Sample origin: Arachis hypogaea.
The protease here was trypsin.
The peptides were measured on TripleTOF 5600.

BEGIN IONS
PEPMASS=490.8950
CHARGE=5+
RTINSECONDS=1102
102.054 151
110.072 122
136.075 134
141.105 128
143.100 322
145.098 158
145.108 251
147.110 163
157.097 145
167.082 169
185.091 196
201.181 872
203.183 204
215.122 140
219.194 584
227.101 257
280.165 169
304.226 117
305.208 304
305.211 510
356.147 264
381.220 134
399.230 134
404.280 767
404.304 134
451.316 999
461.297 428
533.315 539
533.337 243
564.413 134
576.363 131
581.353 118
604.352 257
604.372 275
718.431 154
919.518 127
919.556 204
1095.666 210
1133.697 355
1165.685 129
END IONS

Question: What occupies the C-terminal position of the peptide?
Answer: Lysine, i.e. K.

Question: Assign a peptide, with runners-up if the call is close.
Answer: (+304.21)-VEAPK(+304.21)PSLTPEELK(+304.21)
Assignment confidence: 0.99

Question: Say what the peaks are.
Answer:
| m/z | ion |
|---|---|
| 102.054 | imm. E |
| 305.211 | intact tag |
| 356.147 | PEE internal |
| 404.280 | b1 |
| 451.316 | y1 |
| 533.315 | b2 |
| 564.413 | y2 |
| 576.363 | a3 |
| 604.352 | b3 |
| 919.556 | y5 |
| 1133.697 | b5 |

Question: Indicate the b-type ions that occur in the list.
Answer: b1, b2, b3 and b5.

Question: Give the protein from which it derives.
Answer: UBA domain-containing protein (Ahy_B03g061739, A0A444ZRV1), residues 171 to 184; it is shared, with other genes numbering 1.